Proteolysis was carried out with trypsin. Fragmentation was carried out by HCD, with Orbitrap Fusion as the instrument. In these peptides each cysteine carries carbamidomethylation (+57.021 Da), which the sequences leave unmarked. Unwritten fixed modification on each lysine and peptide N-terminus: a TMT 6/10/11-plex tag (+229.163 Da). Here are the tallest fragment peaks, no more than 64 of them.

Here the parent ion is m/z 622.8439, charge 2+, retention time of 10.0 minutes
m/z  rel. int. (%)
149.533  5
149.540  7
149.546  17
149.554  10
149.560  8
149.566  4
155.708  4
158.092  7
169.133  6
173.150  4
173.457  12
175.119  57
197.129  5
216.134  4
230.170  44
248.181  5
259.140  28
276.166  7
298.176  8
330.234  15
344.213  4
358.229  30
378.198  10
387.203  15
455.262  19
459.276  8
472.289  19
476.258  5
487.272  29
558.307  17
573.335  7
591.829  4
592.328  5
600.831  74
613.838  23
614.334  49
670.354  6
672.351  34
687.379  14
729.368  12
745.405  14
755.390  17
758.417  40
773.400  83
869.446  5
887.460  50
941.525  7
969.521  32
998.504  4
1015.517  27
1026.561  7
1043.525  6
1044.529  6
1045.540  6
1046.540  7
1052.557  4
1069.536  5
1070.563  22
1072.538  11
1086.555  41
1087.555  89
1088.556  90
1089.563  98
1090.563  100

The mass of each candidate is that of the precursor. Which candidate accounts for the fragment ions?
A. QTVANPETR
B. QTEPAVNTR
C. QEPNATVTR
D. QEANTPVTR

QEANTPVTR (D). Matches (b and y ions) = 7 for A, 7 for B, 8 for C and 14 for D.

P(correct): 99%
Fragment annotation: 158.09 [y1-NH3] | 169.13 [internal-PV-CO] | 175.12 [y1] | 197.13 [internal-PV] | 230.17 [whole tag] | 259.14 [y2-NH3] | 276.17 [y2] | 298.18 [internal-TPV] | 330.23 [a1] | 358.23 [b1] | 455.26 [y4-NH3] | 459.28 [a2] | 472.29 [y4] | 487.27 [b2] | 558.31 [b3] | 573.34 [y5] | 613.84 [parent-H2O++] | 614.33 [parent-NH3++] | 670.35 [y6-NH3] | 672.35 [b4] | 687.38 [y6] | 745.41 [a5] | 755.39 [b5-H2O] | 758.42 [y7] | 773.40 [b5] | 869.45 [y8-H2O] | 887.46 [y8] | 941.53 [a7] | 969.52 [b7] | 1052.56 [b8-H2O] | 1070.56 [b8]